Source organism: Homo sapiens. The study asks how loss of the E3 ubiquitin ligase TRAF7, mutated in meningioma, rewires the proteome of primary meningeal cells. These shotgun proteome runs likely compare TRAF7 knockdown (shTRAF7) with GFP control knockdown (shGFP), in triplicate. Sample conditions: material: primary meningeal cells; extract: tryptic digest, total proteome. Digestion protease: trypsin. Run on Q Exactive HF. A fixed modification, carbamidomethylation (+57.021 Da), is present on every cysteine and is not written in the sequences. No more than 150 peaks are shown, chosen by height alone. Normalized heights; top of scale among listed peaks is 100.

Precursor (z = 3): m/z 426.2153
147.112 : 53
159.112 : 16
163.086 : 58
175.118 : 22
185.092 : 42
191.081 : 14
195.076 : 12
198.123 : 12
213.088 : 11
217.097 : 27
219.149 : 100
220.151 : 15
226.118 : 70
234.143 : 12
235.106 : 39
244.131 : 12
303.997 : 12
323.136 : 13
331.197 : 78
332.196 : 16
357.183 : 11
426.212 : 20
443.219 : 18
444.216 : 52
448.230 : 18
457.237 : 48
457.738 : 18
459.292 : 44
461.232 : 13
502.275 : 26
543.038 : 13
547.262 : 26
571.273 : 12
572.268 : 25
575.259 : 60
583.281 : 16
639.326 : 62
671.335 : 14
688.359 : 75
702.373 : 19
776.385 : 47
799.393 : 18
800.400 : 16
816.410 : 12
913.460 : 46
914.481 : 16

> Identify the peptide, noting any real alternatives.
RAESMLQQADK
ID confidence: almost certain

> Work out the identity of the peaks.
147.112 (y1), 244.131 (y2-H2O), 357.183 (b3), 426.212 (prec+++), 443.219 (y4-H2O), 444.216 (b4), 461.232 (y4), 547.262 (a5), 571.273 (y5-H2O), 572.268 (y5-NH3), 575.259 (b5), 702.373 (y6), 816.410 (b7)